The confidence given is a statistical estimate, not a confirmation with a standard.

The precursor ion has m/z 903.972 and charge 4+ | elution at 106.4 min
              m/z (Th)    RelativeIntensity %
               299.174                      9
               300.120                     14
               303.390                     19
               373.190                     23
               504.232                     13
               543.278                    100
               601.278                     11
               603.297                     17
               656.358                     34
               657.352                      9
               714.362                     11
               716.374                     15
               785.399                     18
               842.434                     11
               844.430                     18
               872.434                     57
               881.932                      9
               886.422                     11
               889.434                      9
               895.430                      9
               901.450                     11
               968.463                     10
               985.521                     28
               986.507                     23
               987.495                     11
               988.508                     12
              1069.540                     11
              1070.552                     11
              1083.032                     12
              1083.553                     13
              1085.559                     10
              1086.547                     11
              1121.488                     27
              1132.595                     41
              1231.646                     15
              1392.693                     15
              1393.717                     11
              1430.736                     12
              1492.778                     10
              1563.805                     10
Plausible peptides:
1) MLQMVLQGSVGTTVNQGPLEVAQVFLSEIPSDPK (0.90)
Formula: C159H262N40O51S2; Theoretical neutral mass: 3611.8579 Da; Protein match: Dedicator of cytokinesis protein 7 (DOCK7, Q96N67); Location: 2020-2053; Measured neutral mass: 3611.859 Da; Residues whose order the peaks leave open: M1-Q3, V10-V21, A22-Q23, P30-K34
Explained peaks:
300.120,internal PSD
373.190,b3
504.232,b4
543.278,y5
603.297,b5
656.358,y6
716.374,b6
785.399,y7
844.430,b7
872.434,y8
901.450,b8
985.521,y9
988.508,b9
1069.540,b10-18
1070.552,b10-17
1132.595,y10
1231.646,y11
1430.736,y13

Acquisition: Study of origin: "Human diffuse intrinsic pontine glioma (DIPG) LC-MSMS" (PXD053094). The sample comes from Homo sapiens. The sample: material: anti-Flag immunoprecipitate from whole-cell lysate; extract: Flag affinity pull-down, SDS-PAGE gel bands. The enzyme used for digestion was trypsin. Fragmentation was carried out by HCD, with Q Exactive HF as the instrument.